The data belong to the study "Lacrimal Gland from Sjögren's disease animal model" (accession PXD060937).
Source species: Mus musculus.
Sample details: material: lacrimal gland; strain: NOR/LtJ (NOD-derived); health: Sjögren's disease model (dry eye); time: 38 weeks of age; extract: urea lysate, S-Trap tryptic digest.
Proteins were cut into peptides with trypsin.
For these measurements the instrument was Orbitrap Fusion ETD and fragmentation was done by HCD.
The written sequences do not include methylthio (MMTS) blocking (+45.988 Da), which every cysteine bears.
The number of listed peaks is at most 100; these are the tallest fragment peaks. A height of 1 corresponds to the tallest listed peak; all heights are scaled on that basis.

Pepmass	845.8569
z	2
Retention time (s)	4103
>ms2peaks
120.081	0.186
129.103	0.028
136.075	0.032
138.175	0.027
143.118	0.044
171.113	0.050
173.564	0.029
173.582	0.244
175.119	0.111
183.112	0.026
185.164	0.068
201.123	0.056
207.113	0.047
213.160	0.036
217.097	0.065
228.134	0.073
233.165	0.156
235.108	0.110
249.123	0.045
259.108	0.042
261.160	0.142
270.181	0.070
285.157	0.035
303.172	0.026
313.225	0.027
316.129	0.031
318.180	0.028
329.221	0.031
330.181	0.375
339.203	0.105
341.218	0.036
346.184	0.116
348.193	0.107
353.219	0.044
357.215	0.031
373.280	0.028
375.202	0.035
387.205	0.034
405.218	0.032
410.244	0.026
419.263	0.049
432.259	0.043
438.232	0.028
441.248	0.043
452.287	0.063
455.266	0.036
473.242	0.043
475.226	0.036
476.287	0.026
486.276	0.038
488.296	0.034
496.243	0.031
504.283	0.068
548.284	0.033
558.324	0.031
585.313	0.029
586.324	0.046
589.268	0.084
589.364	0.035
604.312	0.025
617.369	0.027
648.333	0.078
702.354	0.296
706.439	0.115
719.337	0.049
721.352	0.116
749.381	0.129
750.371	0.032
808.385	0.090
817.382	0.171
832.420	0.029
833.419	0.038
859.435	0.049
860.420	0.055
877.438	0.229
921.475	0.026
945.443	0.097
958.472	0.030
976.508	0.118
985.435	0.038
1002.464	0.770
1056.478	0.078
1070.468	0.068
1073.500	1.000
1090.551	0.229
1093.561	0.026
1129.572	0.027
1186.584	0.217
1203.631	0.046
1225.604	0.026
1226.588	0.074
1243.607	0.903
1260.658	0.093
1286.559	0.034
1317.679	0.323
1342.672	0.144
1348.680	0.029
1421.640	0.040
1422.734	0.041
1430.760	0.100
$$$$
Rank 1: EFGASECISPQDFSK
Confidence in the match: 90%
Alternative assignments: n/a
Mods: only the fixed ones | Theoretical neutral mass: 1689.7015 Da | Error: -1.3 ppm | Matched intensity: 7% | Organism: Mus musculus
Peak identities:
m/z 496.243: y(4)
m/z 721.352: y(6)
m/z 808.385: y(7)
m/z 921.475: y(8)
m/z 1070.468: y(9)
m/z 1286.559: y(11)
m/z 129.103: y(1)-H2O
m/z 259.108: b(2)-H2O
m/z 316.129: b(3)-H2O
m/z 249.123: a(2)
m/z 120.081: imm(F)
Further peaks fit a co-eluting peptide: FSLVGIAGQDLNEGNR (2+), giving y(1) 175.119, b(2) 235.108, y(3) 346.184, b(3) 348.193, y(4) 475.226, b(5) 504.283, y(5) 589.268, b(6) 617.369, y(6) 702.354, y(7) 817.382, y(8) 945.443, y(9) 1002.464, y(10) 1073.500, y(11) 1186.584, y(12) 1243.607, y(13) 1342.672